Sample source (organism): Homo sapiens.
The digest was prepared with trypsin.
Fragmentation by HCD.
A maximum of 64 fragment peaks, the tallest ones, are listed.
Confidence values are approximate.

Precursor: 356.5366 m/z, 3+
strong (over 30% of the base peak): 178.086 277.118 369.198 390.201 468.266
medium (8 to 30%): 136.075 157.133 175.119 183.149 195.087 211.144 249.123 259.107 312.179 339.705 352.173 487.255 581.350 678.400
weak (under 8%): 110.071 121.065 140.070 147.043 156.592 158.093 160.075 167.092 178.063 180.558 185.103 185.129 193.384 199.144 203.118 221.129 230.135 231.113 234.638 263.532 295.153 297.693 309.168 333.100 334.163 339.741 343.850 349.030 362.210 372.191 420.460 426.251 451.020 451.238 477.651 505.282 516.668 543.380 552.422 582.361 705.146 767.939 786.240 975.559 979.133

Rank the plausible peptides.
[+42.0106]-YALPLVGHR
Confidence in the match: 0.99

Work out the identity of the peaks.
  110.071 imm H
  136.075 imm Y
  156.592 y2 2+
  157.133 int(AL-CO)
  158.093 y1-NH3
  167.092 int(GH-CO)
  175.119 y1
  178.086 a1
  183.149 int(LP-CO)
  185.103 y3 2+
  185.129 int(AL)
  195.087 int(GH)
  211.144 int(LP)
  234.638 y4 2+
  249.123 a2
  259.107 b2-H2O
  277.118 b2
  295.153 y2-NH3
  312.179 y2
  339.705 y6 2+
  352.173 y3-NH3
  362.210 a3
  369.198 y3
  372.191 b3-H2O
  390.201 b3
  451.238 y4-NH3
  468.266 y4
  487.255 b4
  581.350 y5
  678.400 y6

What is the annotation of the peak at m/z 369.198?
The peak at m/z 369.198 is the ion y3, which here means the last 3 residues (GHR), charge 1+.

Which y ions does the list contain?
y1, y2, y3, y4, y5 and y6.

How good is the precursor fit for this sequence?
Taking 356.5381 as the calculated m/z, the error equals -4.1 ppm.

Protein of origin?
Protein disulfide-isomerase A4 (PDIA4, P13667), residues 392 to 400.